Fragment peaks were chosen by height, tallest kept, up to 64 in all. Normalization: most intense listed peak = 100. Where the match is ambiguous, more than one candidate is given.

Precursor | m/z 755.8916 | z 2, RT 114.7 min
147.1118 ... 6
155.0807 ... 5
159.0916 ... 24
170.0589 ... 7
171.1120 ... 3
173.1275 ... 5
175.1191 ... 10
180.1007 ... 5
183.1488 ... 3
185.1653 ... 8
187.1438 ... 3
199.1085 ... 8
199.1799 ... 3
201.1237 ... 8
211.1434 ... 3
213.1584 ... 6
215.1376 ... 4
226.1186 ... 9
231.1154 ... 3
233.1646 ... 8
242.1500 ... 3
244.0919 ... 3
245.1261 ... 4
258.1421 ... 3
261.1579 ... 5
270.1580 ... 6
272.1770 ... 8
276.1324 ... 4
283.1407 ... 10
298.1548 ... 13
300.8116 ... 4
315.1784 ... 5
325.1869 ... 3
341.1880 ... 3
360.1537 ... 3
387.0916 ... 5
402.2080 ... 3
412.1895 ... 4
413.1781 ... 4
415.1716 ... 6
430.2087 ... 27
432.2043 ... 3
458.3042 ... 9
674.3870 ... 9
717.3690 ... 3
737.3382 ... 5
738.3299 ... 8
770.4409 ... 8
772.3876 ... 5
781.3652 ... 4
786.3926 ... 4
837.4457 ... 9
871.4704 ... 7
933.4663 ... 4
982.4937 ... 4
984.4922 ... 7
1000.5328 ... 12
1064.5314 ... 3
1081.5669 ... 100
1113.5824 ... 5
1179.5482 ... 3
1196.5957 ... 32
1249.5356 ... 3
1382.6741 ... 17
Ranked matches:
1. KWDPFYSEILGR (99%)
Modified residues: none
Chemical formula: C72H103N17O19
Theoretical neutral mass: 1509.7616 Da
Intensity explained: 53%
Cleavages seen: 7 of 11
Observed mass: 1509.769 Da
Explained peaks: y9 at 1081.5669 | y10 at 1196.5957 | b3 at 430.2087 | Imm-W at 159.0916 | y11 at 1382.6741 | b2-NH3 at 298.1548 | y1 at 175.1191 | y6 at 674.3870 | y7 at 837.4457 | y4 at 458.3042 | b2 at 315.1784 | int. PF at 245.1261 | b3-NH3 at 413.1781 | y9-NH3 at 1064.5314 | int. LG at 171.1120 | int. DPF at 360.1537

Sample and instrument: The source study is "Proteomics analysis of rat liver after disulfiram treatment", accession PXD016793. The sample was obtained from Rattus norvegicus. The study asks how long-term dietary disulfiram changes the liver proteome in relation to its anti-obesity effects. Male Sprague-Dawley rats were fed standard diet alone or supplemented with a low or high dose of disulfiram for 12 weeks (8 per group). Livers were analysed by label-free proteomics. The sample: strain: Sprague-Dawley; material: liver; treatment: none (standard diet alone); dose: 0 mg/kg body weight; medium: standard diet; time: 12 weeks. Protease used: trypsin. Fragmentation: HCD; instrument: Q Exactive.